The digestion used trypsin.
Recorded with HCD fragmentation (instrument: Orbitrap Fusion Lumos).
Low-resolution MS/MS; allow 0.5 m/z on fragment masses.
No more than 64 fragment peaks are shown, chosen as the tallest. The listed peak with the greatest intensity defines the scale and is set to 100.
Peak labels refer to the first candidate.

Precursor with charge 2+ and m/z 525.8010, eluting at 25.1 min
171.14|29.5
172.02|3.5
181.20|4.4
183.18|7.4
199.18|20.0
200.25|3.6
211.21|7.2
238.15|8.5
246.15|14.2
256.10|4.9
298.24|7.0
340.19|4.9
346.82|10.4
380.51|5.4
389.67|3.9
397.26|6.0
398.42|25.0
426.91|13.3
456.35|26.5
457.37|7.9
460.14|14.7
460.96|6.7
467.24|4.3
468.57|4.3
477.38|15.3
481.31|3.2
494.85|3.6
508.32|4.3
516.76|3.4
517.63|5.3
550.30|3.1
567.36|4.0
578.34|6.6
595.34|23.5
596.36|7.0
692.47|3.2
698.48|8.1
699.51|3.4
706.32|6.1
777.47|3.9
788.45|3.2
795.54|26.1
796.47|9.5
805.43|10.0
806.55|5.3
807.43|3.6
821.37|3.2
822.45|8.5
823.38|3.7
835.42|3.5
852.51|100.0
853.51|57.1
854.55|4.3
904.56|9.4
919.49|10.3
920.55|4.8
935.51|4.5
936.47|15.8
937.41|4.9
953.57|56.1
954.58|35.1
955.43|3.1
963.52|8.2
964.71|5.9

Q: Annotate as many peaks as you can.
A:
a2+ 171.14
b2-H2O+ 181.20
b2+ 199.18
b3-H2O+ 238.15
y2+ 246.15
b3+ 256.10
y7++ 398.42
y8++ 426.91
y4+ 456.35
y4+ isotope 457.37
b5+ 467.24
y9++ 477.38
b6-NH3+ 578.34
b6+ 595.34
b6+ isotope 596.36
b7+ 692.47
y6+ 698.48
y6+ isotope 699.51
b8-NH3+ 788.45
y7+ 795.54
y7+ isotope 796.47
b8+ 805.43
b8+ isotope 806.55
y8-NH3+ 835.42
y8+ 852.51
y8+ isotope 853.51
b9+ 904.56
y9-H2O+ 935.51
y9-NH3+ 936.47
y9-NH3+ isotope 937.41
y9+ 953.57
y9+ isotope 954.58

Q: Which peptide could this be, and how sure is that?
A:
1. PTGPNQPIVK (99%)

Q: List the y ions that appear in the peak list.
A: y2, y4, y6, y7, y8 and y9.

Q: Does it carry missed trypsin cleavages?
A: No missed sites.

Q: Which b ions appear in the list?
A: b2, b3, b5, b6, b7, b8 and b9.

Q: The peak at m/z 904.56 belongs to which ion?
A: m/z 904.56 = b9+; the first 9 residues (PTGPNQPIV), charge 1+.